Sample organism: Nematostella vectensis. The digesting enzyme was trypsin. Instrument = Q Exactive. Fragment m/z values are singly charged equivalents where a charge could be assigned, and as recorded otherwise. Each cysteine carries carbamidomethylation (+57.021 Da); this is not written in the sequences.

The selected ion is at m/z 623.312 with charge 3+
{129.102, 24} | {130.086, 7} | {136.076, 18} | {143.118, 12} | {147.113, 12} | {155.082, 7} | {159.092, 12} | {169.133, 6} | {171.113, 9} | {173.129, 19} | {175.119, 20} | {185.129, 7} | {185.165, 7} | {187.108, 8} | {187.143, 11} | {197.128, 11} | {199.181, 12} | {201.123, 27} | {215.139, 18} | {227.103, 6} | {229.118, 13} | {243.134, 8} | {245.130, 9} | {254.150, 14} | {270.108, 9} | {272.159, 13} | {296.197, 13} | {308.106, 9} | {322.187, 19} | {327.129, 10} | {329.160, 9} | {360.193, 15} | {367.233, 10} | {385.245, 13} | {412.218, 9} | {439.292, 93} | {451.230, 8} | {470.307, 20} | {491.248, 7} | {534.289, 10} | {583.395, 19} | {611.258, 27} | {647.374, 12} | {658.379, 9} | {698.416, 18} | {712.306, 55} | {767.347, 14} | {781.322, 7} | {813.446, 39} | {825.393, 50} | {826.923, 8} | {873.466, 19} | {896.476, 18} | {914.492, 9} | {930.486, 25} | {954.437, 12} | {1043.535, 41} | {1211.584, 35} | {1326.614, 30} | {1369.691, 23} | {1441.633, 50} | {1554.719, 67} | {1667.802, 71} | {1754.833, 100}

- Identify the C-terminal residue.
  Residue: arginine (R).

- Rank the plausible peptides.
    ISLLDDTELTCEFRR (confidence 0.99)

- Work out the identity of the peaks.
  173.129: a2
175.119: y1
187.143: LT-CO internal
197.128: LT-H2O internal
201.123: b2
215.139: LT internal
229.118: LD internal
243.134: EL internal
296.197: b3-H2O
491.248: y7++
712.306: y11-H2O++
825.393: y13-H2O++
1211.584: y9
1326.614: y10
1441.633: y11
1554.719: y12
1667.802: y13
1754.833: y14

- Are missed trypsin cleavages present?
  Uncut after R14; total 1.

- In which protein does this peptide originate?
  FERM domain-containing protein (NEMVEDRAFT_v1g126053, A7SPH7), residues 18 to 32.

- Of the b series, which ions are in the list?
  b2.